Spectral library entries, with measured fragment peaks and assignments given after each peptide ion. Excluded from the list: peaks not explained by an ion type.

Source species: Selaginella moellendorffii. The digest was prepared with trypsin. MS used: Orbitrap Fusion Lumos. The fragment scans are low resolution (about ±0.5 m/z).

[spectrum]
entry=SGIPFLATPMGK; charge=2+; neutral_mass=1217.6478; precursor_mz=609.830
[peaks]
432.39/4 (y4+), 481.55/100 (y9++), 502.38/4 (b5+), 516.61/11 (y5-NH3+)
517.62/4 (y5-NH3+ iso1), 533.49/7 (y5+), 587.62/9 (a6+ or y6-NH3+), 600.72/16 (parent-H2O++)
686.53/5 (b7+), 717.62/4 (y7+), 787.60/5 (b8+), 788.63/3 (b8+ iso1)
961.74/34 (y9+), 962.76/13 (y9+ iso1)
Certainty: 85%

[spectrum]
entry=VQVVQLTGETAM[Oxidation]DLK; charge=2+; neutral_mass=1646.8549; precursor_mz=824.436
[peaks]
327.36/19 (b3+), 522.47/10 (y4+), 667.56/41 (b6+), 668.63/10 (b6+ iso1)
694.53/33 (y6+), 711.05/13 (y13++), 768.70/46 (b7+), 769.82/19 (b7+ iso1)
880.63/98 (y8+), 881.69/31 (y8+ iso1), 954.76/24 (b9+), 981.71/100 (y9+)
982.61/35 (y9+ iso1), 1055.72/24 (b10+), 1094.82/52 (y10+), 1095.76/27 (y10+ iso1)
1222.84/71 (y11+), 1223.95/18 (y11+ iso1), 1273.82/17 (b12+), 1322.07/41 (y12+)
1322.99/19 (y12+ iso1), 1421.09/35 (y13+), 1422.14/11 (y13+ iso1), 1502.05/22 (b14+)
Certainty: 99%

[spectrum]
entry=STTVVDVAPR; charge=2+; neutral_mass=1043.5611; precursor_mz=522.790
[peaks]
272.16/14 (y2+ or b3-H2O+), 343.30/12 (y3+), 371.30/10 (b4-H2O+), 389.31/7 (b4+)
442.52/6 (y4+), 514.09/100 (parent-H2O++), 557.42/18 (y5+), 558.37/6 (y5+ iso1)
603.38/5 (b6+), 656.65/26 (y6+), 657.64/7 (y6+ iso1), 702.60/8 (b7+)
755.65/13 (y7+), 773.61/14 (b8+), 774.58/7 (b8+ iso1), 856.66/9 (y8+)
Certainty: 99%